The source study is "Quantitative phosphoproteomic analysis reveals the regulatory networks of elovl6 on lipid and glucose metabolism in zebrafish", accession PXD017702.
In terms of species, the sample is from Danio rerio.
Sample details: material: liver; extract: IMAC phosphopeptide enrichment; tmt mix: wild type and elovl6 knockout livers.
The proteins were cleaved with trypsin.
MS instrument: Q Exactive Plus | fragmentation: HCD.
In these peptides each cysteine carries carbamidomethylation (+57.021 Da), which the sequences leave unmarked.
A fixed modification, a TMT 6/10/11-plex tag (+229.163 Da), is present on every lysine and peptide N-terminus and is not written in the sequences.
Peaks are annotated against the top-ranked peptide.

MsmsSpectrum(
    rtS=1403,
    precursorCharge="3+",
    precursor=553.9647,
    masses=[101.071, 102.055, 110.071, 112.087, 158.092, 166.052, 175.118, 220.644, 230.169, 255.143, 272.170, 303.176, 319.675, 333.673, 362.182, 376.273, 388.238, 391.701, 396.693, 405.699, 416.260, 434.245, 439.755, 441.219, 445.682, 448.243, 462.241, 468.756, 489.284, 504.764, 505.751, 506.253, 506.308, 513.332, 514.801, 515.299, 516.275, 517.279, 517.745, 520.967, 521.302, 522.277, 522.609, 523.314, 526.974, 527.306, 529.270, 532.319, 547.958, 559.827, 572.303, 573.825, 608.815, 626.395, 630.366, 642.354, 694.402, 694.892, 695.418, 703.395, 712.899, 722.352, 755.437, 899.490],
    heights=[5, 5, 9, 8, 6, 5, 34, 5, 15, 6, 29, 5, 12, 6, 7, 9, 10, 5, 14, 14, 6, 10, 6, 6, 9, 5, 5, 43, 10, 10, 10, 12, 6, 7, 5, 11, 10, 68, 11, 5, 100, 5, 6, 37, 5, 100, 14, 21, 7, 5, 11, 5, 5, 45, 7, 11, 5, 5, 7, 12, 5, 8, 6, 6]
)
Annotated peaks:
175.12: y1+ +R
303.18: y2+ +Q
416.26: y3+ +L
626.40: y5+ +PL
572.30: y9++
388.24: b2+ +SA
517.28: b3+ +E
434.25: b6++ +PPR
517.75: b7++ +S[Phospho]
158.09: y1-NH3+
695.42: y6-H3PO4+
523.31: y9-H3PO4++
468.76: b7-H3PO4++
573.83: b9-H3PO4++
630.37: b10-H3PO4++
694.40: b11-H3PO4++
489.28: a3+
521.30: p-H3PO4+++
547.96: p-H2O+++
101.07: immonium Q
102.06: immonium E
112.09: immonium R-NH3
230.17: whole tag
Candidates:
- SAEPPRS[Phospho]PLLQR, 99%
Formula: C66[13C]4H120N20[15N]O23P; Error: +0.9 ppm; Matched intensity: 51%; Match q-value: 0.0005